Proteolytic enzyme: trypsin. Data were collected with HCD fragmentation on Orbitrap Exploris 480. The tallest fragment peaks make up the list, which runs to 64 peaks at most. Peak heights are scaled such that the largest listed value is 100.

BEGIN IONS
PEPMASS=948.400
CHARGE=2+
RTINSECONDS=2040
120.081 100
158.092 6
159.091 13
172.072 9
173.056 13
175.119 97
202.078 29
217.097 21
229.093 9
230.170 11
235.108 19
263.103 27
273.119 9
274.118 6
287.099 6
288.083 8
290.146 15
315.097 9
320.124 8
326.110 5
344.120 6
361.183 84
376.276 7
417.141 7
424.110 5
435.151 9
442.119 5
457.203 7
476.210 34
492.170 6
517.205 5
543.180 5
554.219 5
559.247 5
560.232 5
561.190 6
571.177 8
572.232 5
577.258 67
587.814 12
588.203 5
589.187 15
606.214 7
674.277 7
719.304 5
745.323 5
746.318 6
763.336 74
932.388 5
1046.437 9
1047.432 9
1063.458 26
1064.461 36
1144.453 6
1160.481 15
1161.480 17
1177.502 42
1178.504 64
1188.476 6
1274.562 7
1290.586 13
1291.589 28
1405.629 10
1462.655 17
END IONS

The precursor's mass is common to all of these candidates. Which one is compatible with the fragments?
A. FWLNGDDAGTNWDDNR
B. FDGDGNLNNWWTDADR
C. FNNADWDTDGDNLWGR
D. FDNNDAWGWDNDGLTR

B. Counting the matched b and y ions gives 1 for A, 15 for B, 1 for C and 5 for D.

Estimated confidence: 99%
Interpreted peaks: 120.08 immonium F | 158.09 y1-NH3 | 159.09 immonium W | 172.07 int(GN) | 173.06 int(DG) | 175.12 y1 | 229.09 int(NN) | 235.11 a2 | 263.10 b2 | 273.12 y2-NH3 | 287.10 int(DGN) | 288.08 int(DGD) | 290.15 y2 | 320.12 b3 | 344.12 int(GDGN) | 361.18 y3 | 417.14 b4-H2O | 435.15 b4 | 476.21 y4 | 492.17 b5 | 559.25 y5-H2O | 560.23 y5-NH3 | 577.26 y5 | 588.20 b6-H2O | 589.19 b6-NH3 | 606.21 b6 | 719.30 b7 | 745.32 y6-H2O | 763.34 y6 | 932.39 y7-NH3 | 1046.44 y8-NH3 | 1047.43 y8-NH3 isotope | 1063.46 y8 | 1160.48 y9-NH3 | 1161.48 y9-NH3 isotope | 1177.50 y9 | 1290.59 y10